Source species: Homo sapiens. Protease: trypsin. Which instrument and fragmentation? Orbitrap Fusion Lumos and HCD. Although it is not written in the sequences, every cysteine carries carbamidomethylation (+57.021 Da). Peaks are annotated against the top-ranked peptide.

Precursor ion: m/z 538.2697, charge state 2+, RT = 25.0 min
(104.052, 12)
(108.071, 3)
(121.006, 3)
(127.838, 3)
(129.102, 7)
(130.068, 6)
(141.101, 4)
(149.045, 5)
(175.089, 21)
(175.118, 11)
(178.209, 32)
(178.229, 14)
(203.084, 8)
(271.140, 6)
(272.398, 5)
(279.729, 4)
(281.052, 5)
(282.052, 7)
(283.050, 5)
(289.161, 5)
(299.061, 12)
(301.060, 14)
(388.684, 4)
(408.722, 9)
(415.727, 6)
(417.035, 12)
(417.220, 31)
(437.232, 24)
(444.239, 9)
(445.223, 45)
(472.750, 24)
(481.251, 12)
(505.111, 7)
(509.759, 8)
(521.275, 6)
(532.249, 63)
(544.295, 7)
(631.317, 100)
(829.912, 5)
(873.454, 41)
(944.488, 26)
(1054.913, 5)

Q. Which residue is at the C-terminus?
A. Residue: arginine (R).

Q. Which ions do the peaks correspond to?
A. 104.052 immonium M; 175.089 a2; 175.118 y1; 203.084 b2; 289.161 y2; 417.220 y3; 437.232 y6++; 445.223 b3; 472.750 y7++; 532.249 y4; 544.295 b4; 631.317 y5; 873.454 y6; 944.488 y7

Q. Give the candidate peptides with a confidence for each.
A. MAK[GG]VDQNR
Confidence: very high, 99%
Competing matches: none found

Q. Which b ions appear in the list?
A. b2, b3 and b4.